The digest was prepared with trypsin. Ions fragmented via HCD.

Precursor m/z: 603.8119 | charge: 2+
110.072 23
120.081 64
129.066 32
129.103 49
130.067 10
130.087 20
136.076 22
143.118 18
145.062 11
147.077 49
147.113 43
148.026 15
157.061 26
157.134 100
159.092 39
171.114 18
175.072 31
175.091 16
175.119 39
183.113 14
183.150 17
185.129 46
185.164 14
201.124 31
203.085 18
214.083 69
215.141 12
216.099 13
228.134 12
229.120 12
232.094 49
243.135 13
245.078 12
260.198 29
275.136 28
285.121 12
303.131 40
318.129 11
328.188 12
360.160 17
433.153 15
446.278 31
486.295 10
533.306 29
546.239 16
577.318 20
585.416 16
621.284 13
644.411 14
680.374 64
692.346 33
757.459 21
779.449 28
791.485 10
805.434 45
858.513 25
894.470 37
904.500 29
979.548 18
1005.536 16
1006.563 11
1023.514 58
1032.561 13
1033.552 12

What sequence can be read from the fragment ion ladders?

Taking the precursor at m/z 603.8119 with its charge of 2+, we get a neutral mass of 1205.609 Da.

Stepping through the y ions from the C-terminus, beginning from water plus a proton (19.018):
y1 147.113: +128.095 = K
y2 260.198: +113.085 = L/I
y3 446.278: +186.080 = W
y4 577.318: +131.040 = M
y5 692.346: +115.028 = D
y6 805.434: +113.088 = L/I
y7 904.500: +99.066 = V
y ion 1032.561: +128.061 = a gap (could be Q, or A + G, in either order)
Remaining mass between the last y ion and MH+: 174.06 = a gap (could be A + C, or S + S, in either order)

b fragments, read from the N-terminus, starting with one proton (1.007):
b2 175.072: +174.065 = a gap (could be A + C, or S + S, in either order)
b3 232.094: +57.022 = G
b4 303.131: +71.037 = A

These singly charged ions give only part of the sequence: [gap 174.065]GAVLDMWLK. Mass does not tell L from I, so L stands for either.

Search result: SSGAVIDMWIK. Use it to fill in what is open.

174.065 = SS (calculated 174.064)
The peptide's calculated mass is 1205.611 Da.

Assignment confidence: secure, 99%
Annotated peaks:
147.113  y1
260.198  y2
446.278  y3
577.318  y4
692.346  y5
805.434  y6
904.500  y7
1032.561  y9
175.072  b2
232.094  b3
303.131  b4
129.103  y1-H2O
130.087  y1-NH3
157.061  b2-H2O
214.083  b3-H2O
285.121  b4-H2O
147.077  a2
275.136  a4
216.099  internal SGA
228.134  internal GAV
328.188  internal VID
360.160  internal IDM
433.153  internal DMW
546.239  internal IDMW
159.092  Imm-W